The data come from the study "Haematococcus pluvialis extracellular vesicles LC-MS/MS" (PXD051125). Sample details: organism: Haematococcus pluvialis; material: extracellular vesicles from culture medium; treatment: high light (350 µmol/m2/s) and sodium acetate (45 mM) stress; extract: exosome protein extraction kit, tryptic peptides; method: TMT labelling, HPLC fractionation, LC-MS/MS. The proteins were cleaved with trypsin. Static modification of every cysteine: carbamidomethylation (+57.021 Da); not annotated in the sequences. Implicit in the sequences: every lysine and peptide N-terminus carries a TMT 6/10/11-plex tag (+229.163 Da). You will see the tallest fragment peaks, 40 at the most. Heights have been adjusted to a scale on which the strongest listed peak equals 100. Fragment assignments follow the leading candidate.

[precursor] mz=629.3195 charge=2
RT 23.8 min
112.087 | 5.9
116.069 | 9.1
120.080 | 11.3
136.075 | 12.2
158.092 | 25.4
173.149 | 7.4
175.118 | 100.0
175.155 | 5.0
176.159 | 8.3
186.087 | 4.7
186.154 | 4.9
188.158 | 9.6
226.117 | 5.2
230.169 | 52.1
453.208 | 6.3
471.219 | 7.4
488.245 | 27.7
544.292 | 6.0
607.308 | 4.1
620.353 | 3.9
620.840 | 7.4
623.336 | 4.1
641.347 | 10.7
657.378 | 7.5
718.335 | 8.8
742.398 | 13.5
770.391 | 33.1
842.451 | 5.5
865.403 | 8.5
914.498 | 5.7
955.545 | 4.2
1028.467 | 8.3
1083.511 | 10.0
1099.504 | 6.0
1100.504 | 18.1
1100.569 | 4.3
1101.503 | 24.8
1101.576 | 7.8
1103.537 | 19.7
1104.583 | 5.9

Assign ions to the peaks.
  112.087 immonium R-NH3
  120.080 immonium F
  136.075 immonium Y
  158.092 y1-NH3
  175.118 y1
  230.169 intact tag
  471.219 y4-NH3
  488.245 y4
  623.336 b3-H2O
  641.347 b3
  718.335 y6
  742.398 a4
  770.391 b4
  865.403 y7
  1083.511 b7

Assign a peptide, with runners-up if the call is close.
YFTEPSER
Confidence in the match: firm

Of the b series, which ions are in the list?
b3, b4 and b7.

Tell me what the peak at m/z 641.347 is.
The signal at m/z 641.347 corresponds to b3, namely the first 3 residues (YFT), charge 1+.

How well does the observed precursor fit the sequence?
The theoretical m/z is 629.3193, which gives an error of +0.3 ppm.